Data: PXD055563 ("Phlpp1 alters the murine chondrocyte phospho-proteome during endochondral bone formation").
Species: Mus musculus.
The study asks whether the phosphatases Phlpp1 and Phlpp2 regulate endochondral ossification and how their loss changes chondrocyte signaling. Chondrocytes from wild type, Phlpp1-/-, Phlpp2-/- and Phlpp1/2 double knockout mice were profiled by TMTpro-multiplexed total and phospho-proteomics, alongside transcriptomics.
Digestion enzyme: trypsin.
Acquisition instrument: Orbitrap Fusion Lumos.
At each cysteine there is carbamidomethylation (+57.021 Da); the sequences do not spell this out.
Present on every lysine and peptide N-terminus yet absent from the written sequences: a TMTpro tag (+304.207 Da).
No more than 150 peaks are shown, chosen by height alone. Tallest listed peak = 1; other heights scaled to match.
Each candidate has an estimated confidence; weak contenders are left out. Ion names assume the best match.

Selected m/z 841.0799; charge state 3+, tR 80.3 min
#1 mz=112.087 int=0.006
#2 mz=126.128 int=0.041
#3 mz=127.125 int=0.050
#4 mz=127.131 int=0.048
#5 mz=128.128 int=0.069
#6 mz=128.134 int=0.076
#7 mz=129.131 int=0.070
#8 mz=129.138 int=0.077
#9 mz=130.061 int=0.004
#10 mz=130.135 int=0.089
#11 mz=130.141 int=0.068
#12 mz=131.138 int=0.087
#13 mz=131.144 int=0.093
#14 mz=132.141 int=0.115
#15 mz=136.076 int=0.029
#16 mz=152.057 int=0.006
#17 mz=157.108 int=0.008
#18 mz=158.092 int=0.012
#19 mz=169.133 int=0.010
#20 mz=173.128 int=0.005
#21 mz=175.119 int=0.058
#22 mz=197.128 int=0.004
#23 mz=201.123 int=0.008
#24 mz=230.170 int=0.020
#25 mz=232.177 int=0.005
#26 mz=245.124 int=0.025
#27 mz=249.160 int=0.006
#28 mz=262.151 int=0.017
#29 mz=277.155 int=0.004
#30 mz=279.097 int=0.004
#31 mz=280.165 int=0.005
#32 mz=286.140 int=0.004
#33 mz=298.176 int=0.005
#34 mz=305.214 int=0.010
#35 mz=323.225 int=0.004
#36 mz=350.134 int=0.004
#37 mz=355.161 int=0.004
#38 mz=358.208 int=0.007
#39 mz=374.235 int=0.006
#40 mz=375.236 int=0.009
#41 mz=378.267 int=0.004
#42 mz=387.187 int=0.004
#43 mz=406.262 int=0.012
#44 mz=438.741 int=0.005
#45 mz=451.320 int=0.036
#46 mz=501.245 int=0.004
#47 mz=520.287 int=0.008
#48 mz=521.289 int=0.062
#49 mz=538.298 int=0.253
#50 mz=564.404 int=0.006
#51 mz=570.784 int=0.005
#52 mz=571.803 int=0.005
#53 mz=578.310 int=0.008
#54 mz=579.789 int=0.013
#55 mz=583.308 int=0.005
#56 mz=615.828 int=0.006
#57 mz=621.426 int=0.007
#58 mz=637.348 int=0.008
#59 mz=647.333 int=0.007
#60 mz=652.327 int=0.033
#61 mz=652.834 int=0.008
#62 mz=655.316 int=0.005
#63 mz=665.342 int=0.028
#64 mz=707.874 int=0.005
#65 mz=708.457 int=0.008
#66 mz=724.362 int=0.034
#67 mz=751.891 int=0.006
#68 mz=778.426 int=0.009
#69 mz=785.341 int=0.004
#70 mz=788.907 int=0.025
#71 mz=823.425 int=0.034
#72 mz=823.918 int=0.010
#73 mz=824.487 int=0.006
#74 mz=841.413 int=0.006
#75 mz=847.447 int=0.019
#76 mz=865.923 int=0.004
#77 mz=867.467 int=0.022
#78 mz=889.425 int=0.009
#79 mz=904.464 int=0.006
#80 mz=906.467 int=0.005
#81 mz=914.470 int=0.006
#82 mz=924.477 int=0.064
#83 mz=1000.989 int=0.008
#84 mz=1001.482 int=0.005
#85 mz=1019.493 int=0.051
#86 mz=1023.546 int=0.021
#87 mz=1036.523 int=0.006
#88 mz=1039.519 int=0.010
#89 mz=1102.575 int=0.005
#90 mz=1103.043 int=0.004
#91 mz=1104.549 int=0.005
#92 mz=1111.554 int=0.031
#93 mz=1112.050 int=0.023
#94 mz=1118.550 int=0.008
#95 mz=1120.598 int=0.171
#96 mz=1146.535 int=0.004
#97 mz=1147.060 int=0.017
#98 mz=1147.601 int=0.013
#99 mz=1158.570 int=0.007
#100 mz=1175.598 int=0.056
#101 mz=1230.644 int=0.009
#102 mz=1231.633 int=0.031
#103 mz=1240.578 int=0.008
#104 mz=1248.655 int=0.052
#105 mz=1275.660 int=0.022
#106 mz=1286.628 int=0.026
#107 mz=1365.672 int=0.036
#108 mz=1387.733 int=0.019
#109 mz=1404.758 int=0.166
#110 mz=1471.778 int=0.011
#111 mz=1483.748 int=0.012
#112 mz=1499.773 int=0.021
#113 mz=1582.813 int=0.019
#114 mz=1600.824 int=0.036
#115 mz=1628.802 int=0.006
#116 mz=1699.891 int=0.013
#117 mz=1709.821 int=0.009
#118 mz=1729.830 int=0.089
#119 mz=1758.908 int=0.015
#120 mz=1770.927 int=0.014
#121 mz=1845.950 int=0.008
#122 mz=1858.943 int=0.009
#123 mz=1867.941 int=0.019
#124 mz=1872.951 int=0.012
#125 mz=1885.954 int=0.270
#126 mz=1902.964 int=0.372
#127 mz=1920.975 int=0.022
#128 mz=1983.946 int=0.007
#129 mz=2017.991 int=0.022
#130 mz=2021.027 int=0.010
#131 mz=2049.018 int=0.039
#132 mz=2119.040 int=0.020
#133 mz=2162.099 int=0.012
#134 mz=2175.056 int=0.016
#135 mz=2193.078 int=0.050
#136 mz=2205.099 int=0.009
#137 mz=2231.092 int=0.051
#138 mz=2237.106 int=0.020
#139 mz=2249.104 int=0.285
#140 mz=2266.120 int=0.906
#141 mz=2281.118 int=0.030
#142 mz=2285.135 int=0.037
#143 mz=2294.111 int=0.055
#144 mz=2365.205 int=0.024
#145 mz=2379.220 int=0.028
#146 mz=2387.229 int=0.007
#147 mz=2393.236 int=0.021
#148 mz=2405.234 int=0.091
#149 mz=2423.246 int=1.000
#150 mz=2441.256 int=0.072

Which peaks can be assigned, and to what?
175.12 = y1 +R; 262.15 = y2 +S; 375.24 = y3 +I; 538.30 = y4 +Y; 724.36 = y6 +AD; 823.43 = y7 +V; 924.48 = y8 +T; 1023.55 = y9 +V; 1120.60 = y10 +P; 1248.66 = y11 +Q; 1404.76 = y12 +R; 788.91 = y14²⁺ +GD; 406.26 = b1 +T; 521.29 = b2 +D; 578.31 = b3 +G; 665.34 = b4 +S; 778.43 = b5 +I; 1983.95 = b16; 157.11 = y1-H2O; 158.09 = y1-NH3; 245.12 = y2-NH3; 358.21 = y3-NH3; 520.29 = y4-H2O; 906.47 = y8-H2O; 1230.64 = y11-H2O; 1231.63 = y11-NH3; 615.83 = y11-H2O²⁺; 1387.73 = y12-NH3; 1758.91 = y16-H3PO4; 1845.95 = y17-H3PO4; 1902.96 = y18-H3PO4; 2017.99 = y19-H3PO4; 647.33 = b4-H2O; 847.45 = b6-H3PO4; 904.46 = b7-H3PO4; 1019.49 = b8-H3PO4; 1175.60 = b9-H3PO4; 652.33 = b10-H3PO4²⁺; 1499.77 = b12-H3PO4; 1600.82 = b13-H3PO4; 1699.89 = b14-H3PO4; 1770.93 = b15-H3PO4; 1885.95 = b16-H3PO4; 2049.02 = b17-H3PO4; 2162.10 = b18-H3PO4; 378.27 = a1; 637.35 = a4; 169.13 = int(PV-CO); 173.13 = int(SI-CO); 197.13 = int(PV); 201.12 = int(SI); 249.16 = int(YI-CO); 277.16 = int(YI); 279.10 = int(DY); 280.17 = int(PVT-H2O); 286.14 = int(VAD); 298.18 = int(PVT); 350.13 = int(ADY); 387.19 = int(TVAD); 583.31 = int(PVTVAD); 112.09 = Imm-R-NH3; 136.08 = Imm-Y; 305.21 = whole tag; 126.13 = tag reporter; 127.13 = tag reporter; 127.13 = tag reporter; 128.13 = tag reporter; 128.13 = tag reporter; 129.13 = tag reporter; 129.14 = tag reporter; 130.14 = tag reporter; 130.14 = tag reporter; 131.14 = tag reporter; 131.14 = tag reporter; 132.14 = tag reporter; 652.83 = b10-H3PO4²⁺ isotope

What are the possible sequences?
1) TDGSIS[Phospho]GDRQPVTVADYISR	98%

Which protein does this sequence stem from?
RNA-binding protein FXR2 (Fxr2, Q9WVR4), residues 599 to 618.

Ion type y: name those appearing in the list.
y1, y2, y3, y4, y6, y7, y8, y9, y10, y11, y12 and y14.